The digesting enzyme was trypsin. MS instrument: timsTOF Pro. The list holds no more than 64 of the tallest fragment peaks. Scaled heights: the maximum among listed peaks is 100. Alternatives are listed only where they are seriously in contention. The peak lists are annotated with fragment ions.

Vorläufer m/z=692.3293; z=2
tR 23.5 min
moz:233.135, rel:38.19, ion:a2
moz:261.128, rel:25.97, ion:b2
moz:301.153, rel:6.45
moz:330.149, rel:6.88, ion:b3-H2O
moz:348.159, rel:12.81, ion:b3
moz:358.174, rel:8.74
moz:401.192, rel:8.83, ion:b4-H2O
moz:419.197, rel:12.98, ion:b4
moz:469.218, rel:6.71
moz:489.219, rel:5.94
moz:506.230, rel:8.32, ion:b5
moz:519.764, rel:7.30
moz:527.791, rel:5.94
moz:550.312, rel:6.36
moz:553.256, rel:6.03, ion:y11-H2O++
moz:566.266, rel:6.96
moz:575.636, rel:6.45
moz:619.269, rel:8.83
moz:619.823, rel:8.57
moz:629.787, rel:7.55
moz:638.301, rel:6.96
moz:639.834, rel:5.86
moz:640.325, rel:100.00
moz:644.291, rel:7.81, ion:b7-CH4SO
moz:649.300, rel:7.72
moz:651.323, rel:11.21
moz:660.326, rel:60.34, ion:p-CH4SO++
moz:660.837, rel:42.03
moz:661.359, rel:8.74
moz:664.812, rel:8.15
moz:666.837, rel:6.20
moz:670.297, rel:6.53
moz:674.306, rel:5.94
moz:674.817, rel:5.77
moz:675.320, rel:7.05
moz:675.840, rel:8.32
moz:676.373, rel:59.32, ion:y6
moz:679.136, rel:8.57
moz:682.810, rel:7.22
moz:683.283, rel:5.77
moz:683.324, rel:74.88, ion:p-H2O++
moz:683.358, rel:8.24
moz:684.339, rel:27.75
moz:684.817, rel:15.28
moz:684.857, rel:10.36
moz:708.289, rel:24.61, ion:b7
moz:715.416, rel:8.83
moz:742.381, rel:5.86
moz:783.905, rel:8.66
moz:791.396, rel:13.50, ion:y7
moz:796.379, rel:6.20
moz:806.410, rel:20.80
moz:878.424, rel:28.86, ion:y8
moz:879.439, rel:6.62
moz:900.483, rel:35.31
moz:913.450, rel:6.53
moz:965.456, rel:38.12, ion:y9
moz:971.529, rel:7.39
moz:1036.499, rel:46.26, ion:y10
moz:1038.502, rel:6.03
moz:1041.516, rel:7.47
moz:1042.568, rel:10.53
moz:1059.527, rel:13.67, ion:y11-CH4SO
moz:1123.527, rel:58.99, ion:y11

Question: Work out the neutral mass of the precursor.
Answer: It is 1382.644 Da, since (m/z − 1.00728) × 2 gives that value.

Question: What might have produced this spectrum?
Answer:
  M[+15.9949]LSASSDPM[+15.9949]SVVK (secure, 99%)

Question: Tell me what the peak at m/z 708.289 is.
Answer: m/z 708.289 is b7: the first 7 residues (MLSASSD), charge 1+.

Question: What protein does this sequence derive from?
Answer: Microsomal triglyceride transfer protein large subunit (MTTP, P55156), residues 710 to 722 (other genes whose proteins hold it: 1).

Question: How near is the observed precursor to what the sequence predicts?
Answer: We calculate m/z 692.3284, so the error is +1.4 ppm.

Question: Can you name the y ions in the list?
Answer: y6, y7, y8, y9, y10 and y11.